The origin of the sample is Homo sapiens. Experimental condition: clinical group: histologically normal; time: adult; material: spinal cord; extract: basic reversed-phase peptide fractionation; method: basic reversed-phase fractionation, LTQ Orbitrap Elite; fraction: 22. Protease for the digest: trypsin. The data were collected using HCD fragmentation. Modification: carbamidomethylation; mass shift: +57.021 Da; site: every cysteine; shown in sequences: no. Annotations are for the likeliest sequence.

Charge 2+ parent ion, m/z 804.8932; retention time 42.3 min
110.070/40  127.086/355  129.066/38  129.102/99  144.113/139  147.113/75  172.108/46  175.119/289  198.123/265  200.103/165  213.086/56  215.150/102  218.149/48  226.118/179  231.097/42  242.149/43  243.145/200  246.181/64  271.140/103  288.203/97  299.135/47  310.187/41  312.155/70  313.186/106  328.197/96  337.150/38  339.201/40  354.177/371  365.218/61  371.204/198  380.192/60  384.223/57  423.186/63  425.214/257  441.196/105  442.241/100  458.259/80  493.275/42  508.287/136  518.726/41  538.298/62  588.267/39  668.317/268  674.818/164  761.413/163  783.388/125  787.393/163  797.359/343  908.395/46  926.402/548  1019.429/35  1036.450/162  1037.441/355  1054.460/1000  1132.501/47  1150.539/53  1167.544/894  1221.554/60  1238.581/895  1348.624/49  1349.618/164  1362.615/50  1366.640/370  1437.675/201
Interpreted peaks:
ion	m/z
a1	144.113
b1	172.108
y1	175.119
internal AQ	200.103
a2	215.150
b2-NH3	226.118
internal LQ	242.149
b2	243.145
internal AQA	271.140
y2	288.203
internal QAL	313.186
b3-NH3	354.177
b3	371.204
internal AQAL	384.223
b4-NH3	425.214
b4	442.241
y4	508.287
y8-H2O++	518.726
b5-NH3	538.298
y5	668.317
y11-H2O++	674.818
y6	797.359
y7-H2O	908.395
y7	926.402
y8-H2O	1036.450
y8-NH3	1037.441
y8	1054.460
y9	1167.544
y10-NH3	1221.554
y10	1238.581
y11-H2O	1348.624
y11-NH3	1349.618
y11	1366.640
y12	1437.675
Top hit: [Carbamyl]-KAQALQEECGYLR
Conf.: firm
Next best: -
PTMs: carbamylation on the N-terminus; Precursor error: -0.5 ppm; Share of listed intensity explained: 77%; Bonds covered: 11 of 12; Source protein: Neurofilament heavy polypeptide (NEFH, P12036); Position in protein: 219-231